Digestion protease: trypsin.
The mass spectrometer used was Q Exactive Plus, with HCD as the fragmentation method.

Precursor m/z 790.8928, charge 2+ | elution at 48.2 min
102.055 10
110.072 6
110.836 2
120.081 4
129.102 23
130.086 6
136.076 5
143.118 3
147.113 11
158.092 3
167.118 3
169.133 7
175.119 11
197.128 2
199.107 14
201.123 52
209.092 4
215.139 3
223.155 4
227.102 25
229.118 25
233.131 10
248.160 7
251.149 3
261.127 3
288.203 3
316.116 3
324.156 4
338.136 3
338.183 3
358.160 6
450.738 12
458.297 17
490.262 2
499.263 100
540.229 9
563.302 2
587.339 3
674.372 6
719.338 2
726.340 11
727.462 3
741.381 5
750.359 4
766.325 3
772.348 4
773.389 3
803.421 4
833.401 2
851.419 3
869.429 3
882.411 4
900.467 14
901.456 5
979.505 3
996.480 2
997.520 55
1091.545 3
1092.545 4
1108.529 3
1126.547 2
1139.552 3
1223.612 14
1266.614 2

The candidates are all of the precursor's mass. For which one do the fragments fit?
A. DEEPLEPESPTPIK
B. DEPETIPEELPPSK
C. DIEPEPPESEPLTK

Which one? C, DIEPEPPESEPLTK.

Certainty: 99%
Peak identities:
102.055	immonium E
129.102	y1-H2O
130.086	y1-NH3
147.113	y1
197.128	LT-H2O internal
199.107	EP-CO internal
201.123	a2
209.092	EP-H2O internal
215.139	LT internal
227.102	EP internal
229.118	b2
248.160	y2
324.156	PEP internal
358.160	b3
450.738	y8++
458.297	y4
490.262	y9-H2O++
499.263	y9++
540.229	PPESE internal
587.339	y5
674.372	y6
803.421	y7
900.467	y8
979.505	y9-H2O
997.520	y9
1223.612	y11